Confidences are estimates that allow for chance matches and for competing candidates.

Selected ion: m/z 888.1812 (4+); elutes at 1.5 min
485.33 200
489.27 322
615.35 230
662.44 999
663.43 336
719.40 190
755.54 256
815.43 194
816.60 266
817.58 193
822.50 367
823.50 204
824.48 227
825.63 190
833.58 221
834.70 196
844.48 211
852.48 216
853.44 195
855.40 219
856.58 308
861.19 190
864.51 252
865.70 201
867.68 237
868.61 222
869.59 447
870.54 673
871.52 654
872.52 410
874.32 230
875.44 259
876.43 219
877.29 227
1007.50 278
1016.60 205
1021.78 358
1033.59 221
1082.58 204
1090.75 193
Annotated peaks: y4 (489.27), y7 (822.50), y12^2+ (662.44), b9 (852.48), b23^2+ (1021.78), y9-NH3 (1033.59), b19-H2O^2+ (816.60), y7 isotope (823.50)
Rank 1: LIVLGGPAMNIGLGGGAASSM[Oxidation]ASGQSDADLDFASVQR
P(correct): 40%
Next best: LIVLGGPAM[Oxidation]NIGLGGGAASSMASGQSDADLDFASVQR - 20%
Precursor neutral mass: 3548.696 Da

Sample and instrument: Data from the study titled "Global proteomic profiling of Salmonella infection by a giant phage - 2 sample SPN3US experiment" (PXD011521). Peptides were produced with trypsin as the protease. Which instrument? LTQ Orbitrap Velos. Fragment m/z values are accurate only to about 0.5.